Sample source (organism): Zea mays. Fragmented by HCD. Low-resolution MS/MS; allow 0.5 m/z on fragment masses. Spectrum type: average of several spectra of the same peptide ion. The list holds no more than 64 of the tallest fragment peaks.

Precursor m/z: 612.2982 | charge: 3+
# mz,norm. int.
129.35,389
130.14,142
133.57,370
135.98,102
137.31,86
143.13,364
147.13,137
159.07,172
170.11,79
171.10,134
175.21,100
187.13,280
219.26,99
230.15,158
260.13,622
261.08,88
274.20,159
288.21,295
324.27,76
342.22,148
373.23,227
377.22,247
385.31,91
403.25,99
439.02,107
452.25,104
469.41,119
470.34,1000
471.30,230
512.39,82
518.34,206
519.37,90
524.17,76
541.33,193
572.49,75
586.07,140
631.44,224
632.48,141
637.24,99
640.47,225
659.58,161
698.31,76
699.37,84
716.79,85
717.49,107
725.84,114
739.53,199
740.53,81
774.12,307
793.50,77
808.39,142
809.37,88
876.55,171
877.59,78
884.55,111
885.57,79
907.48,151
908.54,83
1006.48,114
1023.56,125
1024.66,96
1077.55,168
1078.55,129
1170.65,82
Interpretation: TWN(deam)DFFFHVVAPPEK (prob. 0.99)
PTMs: deamidation on N3; Molecular formula: C90H119N19O23; Calculated monoisotopic mass: 1833.8726 Da; Bonds covered: 12 of 14
Ion assignments: 147.13 = y1, 373.23 = y3, 187.13 = y3^2+, 470.34 = y4, 541.33 = y5, 640.47 = y6, 739.53 = y7, 876.55 = y8, 439.02 = y8^2+, 1023.56 = y9, 512.39 = y9^2+, 342.22 = y9^3+, 1170.65 = y10, 586.07 = y10^2+, 659.58 = y11^2+, 716.79 = y12^2+, 774.12 = y13^2+, 288.21 = b2, 403.25 = b3, 518.34 = b4, 260.13 = a2, 159.07 = imm. W, 471.30 = y4 13C, 519.37 = b4 13C, 740.53 = y7 13C, 877.59 = y8 13C, 1024.66 = y9 13C